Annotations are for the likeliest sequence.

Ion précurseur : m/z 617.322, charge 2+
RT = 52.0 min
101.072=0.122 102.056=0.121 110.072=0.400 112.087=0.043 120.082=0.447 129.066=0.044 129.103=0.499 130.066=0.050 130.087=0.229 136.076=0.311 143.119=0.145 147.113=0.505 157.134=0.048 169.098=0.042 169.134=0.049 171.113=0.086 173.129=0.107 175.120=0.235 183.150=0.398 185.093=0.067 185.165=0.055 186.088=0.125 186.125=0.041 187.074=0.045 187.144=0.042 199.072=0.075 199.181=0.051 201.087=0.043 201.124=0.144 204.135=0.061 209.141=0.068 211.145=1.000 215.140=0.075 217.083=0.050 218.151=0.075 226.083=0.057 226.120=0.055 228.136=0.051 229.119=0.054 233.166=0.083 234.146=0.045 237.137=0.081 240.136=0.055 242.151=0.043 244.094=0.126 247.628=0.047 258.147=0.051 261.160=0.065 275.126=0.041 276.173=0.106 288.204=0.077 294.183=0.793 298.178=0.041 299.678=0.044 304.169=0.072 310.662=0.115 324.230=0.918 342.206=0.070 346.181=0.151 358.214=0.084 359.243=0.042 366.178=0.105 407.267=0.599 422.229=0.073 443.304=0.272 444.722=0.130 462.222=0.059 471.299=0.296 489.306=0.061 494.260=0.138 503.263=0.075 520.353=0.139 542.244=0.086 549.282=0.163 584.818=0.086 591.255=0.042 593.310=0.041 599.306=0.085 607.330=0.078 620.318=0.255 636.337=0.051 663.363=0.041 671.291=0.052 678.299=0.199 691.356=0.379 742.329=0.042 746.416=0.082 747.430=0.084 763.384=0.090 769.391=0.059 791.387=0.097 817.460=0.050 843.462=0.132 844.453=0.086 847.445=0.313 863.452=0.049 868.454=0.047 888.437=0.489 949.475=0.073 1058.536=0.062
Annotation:
m/z 147.11: y1+
m/z 294.18: y2+
m/z 494.26: y4+
m/z 769.39: y6+
m/z 868.45: y7+
m/z 503.26: y8++
m/z 229.12: b2+
m/z 366.18: b3+
m/z 593.31: b5+
m/z 129.10: y1-H2O+
m/z 130.09: y1-NH3+
m/z 276.17: y2-H2O+
m/z 462.22: b8-NH3++
m/z 201.12: a2+
m/z 101.07: imm. Q
m/z 102.06: imm. E
m/z 110.07: imm. H
m/z 120.08: imm. F
Call: LDHVQFAEFK
Estimated probability: 99%
Molecular formula: C58H84N14O16
Monoisotopic mass: 1232.6190 Da
Intensity explained: 27%
Cleavages seen: 7 of 9
Protein: Lysine-specific demethylase RSBN1L (RSBN1L, Q6PCB5)
Position in protein: 790-799
Organism: Homo sapiens
Looks chimeric with: HVSPAGAAVGIPLSEDEAK/3 at m/z 616.66, with y2+ 218.15, b2+ 237.14, b6+ 549.28, b7+ 620.32, y6+ 678.30, b8+ 691.36, b10+ 847.45, y8+ 888.44, y10+ 1058.54

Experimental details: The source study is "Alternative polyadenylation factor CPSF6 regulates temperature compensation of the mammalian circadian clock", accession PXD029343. Organism: Homo sapiens. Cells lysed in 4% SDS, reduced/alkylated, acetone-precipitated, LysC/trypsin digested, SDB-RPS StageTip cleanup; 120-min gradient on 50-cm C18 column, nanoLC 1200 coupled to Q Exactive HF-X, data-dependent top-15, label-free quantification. Conditions of this sample: strain: U-2 OS; material: cells. Digest: trypsin. Fragmentation | HCD.